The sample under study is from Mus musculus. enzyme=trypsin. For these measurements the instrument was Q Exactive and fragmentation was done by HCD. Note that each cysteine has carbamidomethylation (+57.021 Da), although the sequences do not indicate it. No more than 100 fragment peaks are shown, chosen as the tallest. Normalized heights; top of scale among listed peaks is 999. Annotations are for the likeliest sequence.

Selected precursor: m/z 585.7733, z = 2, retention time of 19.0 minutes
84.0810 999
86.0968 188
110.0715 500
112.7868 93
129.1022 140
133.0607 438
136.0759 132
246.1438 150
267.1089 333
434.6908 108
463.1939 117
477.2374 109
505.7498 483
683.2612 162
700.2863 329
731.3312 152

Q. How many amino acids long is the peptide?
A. Residue count: 9.

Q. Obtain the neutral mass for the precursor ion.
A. Result 1169.532 Da; calc: (m/z − 1.00728) × 2.

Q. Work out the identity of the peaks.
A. 133.0607 (y1+); 246.1438 (y2+); 267.1089 (b2+); 683.2612 (b6+); 86.0968 (L/I immonium); 110.0715 (H immonium)

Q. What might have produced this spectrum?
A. HEEGTEK(gg)LN
ID confidence: 0.99

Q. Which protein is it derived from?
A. Protein EVI2A (Evi2a, P20934), residues 215 to 223.